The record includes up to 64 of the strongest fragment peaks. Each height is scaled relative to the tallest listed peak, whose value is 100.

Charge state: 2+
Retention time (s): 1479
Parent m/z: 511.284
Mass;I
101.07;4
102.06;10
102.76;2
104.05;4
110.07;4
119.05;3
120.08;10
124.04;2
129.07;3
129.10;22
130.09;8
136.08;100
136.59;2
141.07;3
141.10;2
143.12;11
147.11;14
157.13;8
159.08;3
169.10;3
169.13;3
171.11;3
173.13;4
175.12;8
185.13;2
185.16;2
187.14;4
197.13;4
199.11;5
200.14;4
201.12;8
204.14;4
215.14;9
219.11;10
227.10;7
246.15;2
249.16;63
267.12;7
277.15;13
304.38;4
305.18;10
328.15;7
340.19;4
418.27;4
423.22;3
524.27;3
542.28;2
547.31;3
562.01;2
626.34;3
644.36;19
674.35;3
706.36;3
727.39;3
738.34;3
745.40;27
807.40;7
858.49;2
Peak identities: 102.06 -> E immonium, 129.10 -> y1-H2O, 130.09 -> y1-NH3, 136.08 -> Y immonium, 141.07 -> internal-TG-H2O, 147.11 -> y1, 159.08 -> internal-TG, 171.11 -> internal-TP-CO, 187.14 -> internal-IT-CO, 197.13 -> internal-IT-H2O, 199.11 -> internal-TP, 201.12 -> y4-NH3++, 204.14 -> y2, 215.14 -> internal-IT, 227.10 -> internal-PE, 249.16 -> a2, 277.15 -> b2, 305.18 -> y3, 328.15 -> internal-TPE, 340.19 -> internal-PEI, 418.27 -> y4, 547.31 -> y5, 644.36 -> y6, 727.39 -> y7-H2O, 745.40 -> y7, 858.49 -> y8
Top candidate: YITPEITGK
Posterior probability: 0.50
Runners-up: YITPELTGK, probability 0.50
Leucine and isoleucine cannot be told apart here.
Precursor neutral mass: 1020.553 Da

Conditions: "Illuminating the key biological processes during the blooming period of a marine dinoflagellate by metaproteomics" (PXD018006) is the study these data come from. In terms of species, the sample is from Prorocentrum donghaiense. Experimental condition: material: cells (field phytoplankton); setting: coastal sea, dinoflagellate bloom area; extract: tryptic peptides, high-pH reversed-phase fraction. Proteolytic enzyme: trypsin. Peptides were fragmented with HCD and the spectra were recorded on Q Exactive HF.